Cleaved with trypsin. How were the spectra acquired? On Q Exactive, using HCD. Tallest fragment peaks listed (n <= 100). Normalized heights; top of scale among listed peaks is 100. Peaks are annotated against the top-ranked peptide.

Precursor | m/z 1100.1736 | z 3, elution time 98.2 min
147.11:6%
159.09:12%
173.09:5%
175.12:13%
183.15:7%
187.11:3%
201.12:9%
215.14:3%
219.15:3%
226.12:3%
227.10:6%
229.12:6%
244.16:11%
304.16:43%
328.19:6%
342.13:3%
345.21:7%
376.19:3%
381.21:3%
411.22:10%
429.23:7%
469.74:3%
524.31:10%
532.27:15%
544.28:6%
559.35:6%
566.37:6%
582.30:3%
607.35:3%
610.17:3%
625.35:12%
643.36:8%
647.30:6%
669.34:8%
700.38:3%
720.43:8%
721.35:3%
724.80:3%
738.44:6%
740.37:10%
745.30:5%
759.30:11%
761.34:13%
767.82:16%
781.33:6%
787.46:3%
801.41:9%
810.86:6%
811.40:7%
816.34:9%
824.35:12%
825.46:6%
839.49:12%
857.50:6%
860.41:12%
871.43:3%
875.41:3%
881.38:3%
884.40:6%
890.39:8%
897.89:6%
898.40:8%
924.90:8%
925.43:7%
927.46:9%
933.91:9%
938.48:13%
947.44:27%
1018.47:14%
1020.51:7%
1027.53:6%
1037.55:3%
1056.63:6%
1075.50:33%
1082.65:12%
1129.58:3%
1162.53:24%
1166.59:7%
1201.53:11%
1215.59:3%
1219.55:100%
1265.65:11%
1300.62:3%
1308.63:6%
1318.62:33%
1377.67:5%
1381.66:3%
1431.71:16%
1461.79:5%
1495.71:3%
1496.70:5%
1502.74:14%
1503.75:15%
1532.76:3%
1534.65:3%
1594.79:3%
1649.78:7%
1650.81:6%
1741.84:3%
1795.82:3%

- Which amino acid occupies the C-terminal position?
  Arginine [R].

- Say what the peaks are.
  1219.55 y12, 304.16 y2, 1318.62 y13, 1075.50 y10, 947.44 y8, 1162.53 y11, 1431.71 y14, 1503.75 y15 isotope, 532.27 y4, 1502.74 y15, 1018.47 y9, 761.34 y6, 175.12 y1, 860.41 y7, 1201.53 y12-H2O, 740.37 b7, 816.34 b15-H2O++, 201.12 int. DL-CO, 669.34 b6, 890.39 b16-NH3++, 811.40 b8, 1649.78 y16, 647.30 y5, 229.12 int. DL, 582.30 int. PLHYA, 187.11 int. SV, 1300.62 y13-H2O

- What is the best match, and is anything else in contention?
  SPLHYAAANCNYQCLFALVGSGASVNDLDER (confidence 90%)

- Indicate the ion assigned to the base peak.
  You are looking at y12 at m/z 1219.55, which corresponds to the last 12 residues (GSGASVNDLDER), charge 1+.

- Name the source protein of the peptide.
  Ankyrin repeat domain 28 (Ankrd28, A0A8I6APS9), residues 465 to 495; the same sequence is also encoded elsewhere (other genes: 1).